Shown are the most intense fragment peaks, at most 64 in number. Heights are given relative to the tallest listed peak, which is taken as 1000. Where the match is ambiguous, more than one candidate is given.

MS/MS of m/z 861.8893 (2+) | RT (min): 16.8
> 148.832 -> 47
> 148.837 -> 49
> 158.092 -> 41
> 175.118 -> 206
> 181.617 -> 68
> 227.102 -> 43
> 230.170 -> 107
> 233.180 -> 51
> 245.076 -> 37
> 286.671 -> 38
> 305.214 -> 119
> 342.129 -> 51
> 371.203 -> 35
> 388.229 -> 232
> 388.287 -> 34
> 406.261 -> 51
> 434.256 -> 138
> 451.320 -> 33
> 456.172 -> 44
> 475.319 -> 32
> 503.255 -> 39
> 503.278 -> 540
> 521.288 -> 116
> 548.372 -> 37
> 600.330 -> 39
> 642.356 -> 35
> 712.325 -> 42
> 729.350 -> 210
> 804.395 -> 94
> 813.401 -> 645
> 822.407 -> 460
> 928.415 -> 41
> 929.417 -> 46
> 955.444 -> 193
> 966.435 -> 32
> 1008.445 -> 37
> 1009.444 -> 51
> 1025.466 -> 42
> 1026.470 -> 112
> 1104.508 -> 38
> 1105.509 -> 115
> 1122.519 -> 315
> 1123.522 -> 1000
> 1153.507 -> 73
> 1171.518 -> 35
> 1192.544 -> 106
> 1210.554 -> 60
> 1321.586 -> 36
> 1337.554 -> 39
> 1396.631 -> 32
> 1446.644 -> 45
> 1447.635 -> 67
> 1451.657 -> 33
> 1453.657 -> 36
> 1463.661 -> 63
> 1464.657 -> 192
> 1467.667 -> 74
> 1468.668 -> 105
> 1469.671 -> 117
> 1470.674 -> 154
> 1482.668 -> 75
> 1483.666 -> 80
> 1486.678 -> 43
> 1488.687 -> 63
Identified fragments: 175.118: y1+ +R, 928.415: y8+, 1025.466: y9+ +P, 1122.519: y10+ +P, 434.256: b1+ +(+304.21)-E, 158.092: y1-NH3+, 1008.445: y9-NH3+, 1104.508: y10-H2O+, 503.278: b2-H3PO4+, 600.330: b3-H3PO4+, 406.261: a1+, 305.214: cleaved tag, 929.417: y8+ isotope
Putative peptide: (+304.21)-ES(+79.97)PPPSYTSSMR (confidence 0.90)
PTMs: a TMTpro tag on the N-terminus and phosphorylation on S2 | Chemical formula: C64[13C]7H113N16[15N]2O27PS | Monoisotopic mass: 1721.7656 Da | Precursor mass error: -0.9 ppm | Source protein: Protein tweety homolog 3 (TTYH3, Q9C0H2) | Residues: 495-506 | Taxon: Homo sapiens | Stretches of unproven order: P5-M11

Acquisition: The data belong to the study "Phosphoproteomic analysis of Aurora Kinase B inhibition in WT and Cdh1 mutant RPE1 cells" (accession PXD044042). The specimen is from Homo sapiens. Peptides were generated by digestion with trypsin. Fragment spectra were generated by HCD and measured on Orbitrap Eclipse.